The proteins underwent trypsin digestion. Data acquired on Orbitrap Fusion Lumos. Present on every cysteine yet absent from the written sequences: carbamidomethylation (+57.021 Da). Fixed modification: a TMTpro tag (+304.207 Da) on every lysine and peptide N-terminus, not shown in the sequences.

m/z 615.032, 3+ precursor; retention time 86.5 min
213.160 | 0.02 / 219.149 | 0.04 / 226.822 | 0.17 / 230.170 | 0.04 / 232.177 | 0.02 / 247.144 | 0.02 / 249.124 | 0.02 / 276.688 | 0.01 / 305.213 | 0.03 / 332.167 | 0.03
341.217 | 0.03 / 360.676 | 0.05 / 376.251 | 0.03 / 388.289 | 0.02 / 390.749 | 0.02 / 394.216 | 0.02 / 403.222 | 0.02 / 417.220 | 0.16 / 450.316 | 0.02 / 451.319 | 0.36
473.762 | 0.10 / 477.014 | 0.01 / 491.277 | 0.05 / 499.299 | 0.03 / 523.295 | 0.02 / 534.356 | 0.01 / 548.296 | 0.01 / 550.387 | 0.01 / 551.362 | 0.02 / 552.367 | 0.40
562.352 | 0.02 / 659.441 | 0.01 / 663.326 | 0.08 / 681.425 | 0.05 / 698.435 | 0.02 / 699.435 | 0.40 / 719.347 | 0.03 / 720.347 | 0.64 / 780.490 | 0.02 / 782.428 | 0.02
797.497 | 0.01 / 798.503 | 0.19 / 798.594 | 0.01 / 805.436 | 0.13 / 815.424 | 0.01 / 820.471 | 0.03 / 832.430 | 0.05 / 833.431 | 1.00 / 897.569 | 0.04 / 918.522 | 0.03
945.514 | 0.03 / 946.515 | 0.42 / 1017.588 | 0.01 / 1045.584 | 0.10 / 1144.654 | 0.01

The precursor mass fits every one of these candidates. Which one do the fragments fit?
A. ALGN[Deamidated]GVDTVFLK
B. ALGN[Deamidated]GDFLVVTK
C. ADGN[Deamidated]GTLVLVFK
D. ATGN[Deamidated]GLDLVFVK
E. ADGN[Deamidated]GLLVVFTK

E; ADGN[Deamidated]GLLVVFTK.

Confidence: high
Peak assignments: 213.160 is internal-LV | 219.149 is internal-VF-CO | 247.144 is internal-VF | 249.124 is internal-FT | 276.688 is y(2)++ | 305.213 is intact tag | 341.217 is y(3)-H2O++ | 376.251 is b(1) | 390.749 is y(4)-H2O++ | 451.319 is y(1) | 491.277 is b(2) | 534.356 is y(2)-H2O | 548.296 is b(3) | 552.367 is y(2) | 663.326 is b(4) | 681.425 is y(3)-H2O | 699.435 is y(3) | 720.347 is b(5) | 780.490 is y(4)-H2O | 798.503 is y(4) | 805.436 is a(6) | 815.424 is b(6)-H2O | 833.431 is b(6) | 897.569 is y(5) | 918.522 is a(7) | 946.515 is b(7) | 1017.588 is a(8) | 1045.584 is b(8) | 1144.654 is b(9)